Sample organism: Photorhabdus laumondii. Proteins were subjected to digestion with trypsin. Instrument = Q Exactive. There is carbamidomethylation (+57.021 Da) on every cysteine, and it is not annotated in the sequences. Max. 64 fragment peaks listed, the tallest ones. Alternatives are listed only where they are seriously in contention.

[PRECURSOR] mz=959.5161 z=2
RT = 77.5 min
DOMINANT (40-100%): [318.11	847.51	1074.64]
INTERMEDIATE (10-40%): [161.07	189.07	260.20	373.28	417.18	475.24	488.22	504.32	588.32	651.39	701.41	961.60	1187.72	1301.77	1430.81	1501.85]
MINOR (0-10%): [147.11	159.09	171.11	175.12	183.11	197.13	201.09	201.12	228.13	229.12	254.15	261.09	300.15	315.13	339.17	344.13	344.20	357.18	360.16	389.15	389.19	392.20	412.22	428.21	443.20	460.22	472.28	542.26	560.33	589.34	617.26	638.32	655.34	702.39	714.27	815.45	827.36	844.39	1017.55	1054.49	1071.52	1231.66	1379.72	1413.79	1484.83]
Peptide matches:
1) GMEVAENLNIPVFMIIK, 0.99
Calculated monoisotopic mass: 1917.0104 Da
Matched intensity: 85%
Bond coverage: 13 of 16
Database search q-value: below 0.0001
Protein match: FAD:protein FMN transferase (GPY51_14075, A0A6L9JMA2)
Neutral mass: 1917.018 Da
Annotated peaks:
  147.11 y1
  260.20 y2
  373.28 y3
  504.32 y4
  651.39 y5
  847.51 y7
  1074.64 y9
  1187.72 y10
  1301.77 y11
  1430.81 y12
  1501.85 y13
  189.07 b2
  318.11 b3
  417.18 b4
  488.22 b5
  617.26 b6
  844.39 b8
  1071.52 b10
  1413.79 y12-NH3
  1484.83 y13-NH3
  714.27 b7-NH3
  827.36 b8-NH3
  1054.49 b10-NH3
  161.07 a2
  389.19 a4
  460.22 a5
  171.11 int(VA)
  197.13 int(PV)
  201.09 int(AE)
  201.12 int(EV-CO)
  228.13 int(NL)
  229.12 int(EV)
  261.09 int(ME)
  300.15 int(EVA)
  315.13 int(AEN)
  339.17 int(ENL-H2O)
  344.20 int(PVF)
  357.18 int(ENL)
  360.16 int(MEV)
  392.20 int(FMI)
  428.21 int(AENL)
  475.24 int(PVFM)
  588.32 int(PVFMI)
  701.41 int(PVFMII)